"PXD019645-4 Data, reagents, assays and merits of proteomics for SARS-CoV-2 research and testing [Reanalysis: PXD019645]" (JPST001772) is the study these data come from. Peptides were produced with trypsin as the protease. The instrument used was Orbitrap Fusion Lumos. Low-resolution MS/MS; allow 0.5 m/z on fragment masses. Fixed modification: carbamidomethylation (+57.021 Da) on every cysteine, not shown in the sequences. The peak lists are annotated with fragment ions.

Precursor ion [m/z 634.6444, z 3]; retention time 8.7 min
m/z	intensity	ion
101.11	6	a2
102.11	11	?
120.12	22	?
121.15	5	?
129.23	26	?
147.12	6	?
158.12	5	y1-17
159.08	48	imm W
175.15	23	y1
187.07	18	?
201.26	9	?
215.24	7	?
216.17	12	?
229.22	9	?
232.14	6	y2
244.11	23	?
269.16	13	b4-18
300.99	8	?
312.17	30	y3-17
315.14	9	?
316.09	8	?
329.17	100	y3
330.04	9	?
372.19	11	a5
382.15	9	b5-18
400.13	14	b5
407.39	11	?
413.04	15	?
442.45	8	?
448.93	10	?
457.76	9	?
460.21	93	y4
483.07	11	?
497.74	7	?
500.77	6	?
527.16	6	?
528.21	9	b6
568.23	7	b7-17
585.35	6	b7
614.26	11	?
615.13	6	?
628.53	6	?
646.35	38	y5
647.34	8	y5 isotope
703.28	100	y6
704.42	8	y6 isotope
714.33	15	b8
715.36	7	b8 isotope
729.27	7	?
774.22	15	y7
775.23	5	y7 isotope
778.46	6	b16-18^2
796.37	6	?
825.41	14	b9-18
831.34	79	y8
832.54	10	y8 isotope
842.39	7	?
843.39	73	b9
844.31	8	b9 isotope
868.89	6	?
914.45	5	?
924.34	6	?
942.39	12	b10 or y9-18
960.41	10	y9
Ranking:
* AGTGLKGEEVEGAGWMPGR | confident
Formula: C81H128N24O27S | Calculated mass: 1900.9101 Da | Share of listed intensity explained: 71% | Bond coverage: 14 of 18 | Order not fixed by the main ion series: A1-L5